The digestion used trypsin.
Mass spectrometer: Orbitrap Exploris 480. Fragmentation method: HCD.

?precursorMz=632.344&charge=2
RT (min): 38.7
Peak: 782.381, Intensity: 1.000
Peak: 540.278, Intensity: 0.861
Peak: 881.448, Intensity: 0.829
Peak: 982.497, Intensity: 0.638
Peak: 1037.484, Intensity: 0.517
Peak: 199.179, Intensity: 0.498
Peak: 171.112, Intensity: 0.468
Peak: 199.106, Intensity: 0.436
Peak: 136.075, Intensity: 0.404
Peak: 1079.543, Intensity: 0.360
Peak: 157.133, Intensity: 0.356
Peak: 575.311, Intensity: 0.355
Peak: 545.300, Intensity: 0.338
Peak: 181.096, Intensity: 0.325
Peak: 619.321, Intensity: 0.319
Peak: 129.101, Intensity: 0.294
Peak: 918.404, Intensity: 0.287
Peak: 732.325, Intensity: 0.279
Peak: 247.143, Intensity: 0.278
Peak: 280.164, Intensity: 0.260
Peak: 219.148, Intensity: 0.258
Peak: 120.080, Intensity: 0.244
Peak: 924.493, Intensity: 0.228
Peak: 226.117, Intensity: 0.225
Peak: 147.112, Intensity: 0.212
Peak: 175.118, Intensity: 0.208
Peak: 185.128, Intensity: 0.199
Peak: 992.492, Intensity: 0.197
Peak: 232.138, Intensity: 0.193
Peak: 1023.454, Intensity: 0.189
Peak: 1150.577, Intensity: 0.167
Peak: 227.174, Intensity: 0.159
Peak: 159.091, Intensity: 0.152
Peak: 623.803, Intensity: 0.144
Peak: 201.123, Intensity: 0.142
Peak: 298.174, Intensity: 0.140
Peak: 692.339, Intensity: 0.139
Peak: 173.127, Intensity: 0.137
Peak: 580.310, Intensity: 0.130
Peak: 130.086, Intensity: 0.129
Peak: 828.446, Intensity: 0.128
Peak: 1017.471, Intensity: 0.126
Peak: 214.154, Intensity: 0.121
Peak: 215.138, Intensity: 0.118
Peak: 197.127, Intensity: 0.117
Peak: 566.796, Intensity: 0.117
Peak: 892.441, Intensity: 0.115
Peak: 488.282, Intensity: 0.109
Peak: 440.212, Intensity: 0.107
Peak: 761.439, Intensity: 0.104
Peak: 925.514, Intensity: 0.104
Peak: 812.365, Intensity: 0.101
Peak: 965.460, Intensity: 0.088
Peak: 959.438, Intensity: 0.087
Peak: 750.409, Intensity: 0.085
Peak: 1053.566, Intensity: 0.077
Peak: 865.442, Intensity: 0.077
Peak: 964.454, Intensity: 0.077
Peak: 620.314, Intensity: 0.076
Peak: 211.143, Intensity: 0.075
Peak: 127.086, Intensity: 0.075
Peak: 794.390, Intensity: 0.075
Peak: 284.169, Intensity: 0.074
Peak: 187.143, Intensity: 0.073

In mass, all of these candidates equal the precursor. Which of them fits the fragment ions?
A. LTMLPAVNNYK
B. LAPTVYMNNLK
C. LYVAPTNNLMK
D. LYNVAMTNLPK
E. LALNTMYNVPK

Answer B: LAPTVYMNNLK.

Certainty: 99%
Annotated peaks: 129.101 = y1-H2O, 130.086 = y1-NH3, 136.075 = imm Y, 147.112 = y1, 157.133 = a2, 185.128 = b2, 280.164 = PTV-H2O internal, 298.174 = PTV internal, 488.282 = y4, 540.278 = y9++, 566.796 = y10-H2O++, 619.321 = y5, 782.381 = y6, 881.448 = y7, 965.460 = y8-NH3, 982.497 = y8, 1079.543 = y9, 1150.577 = y10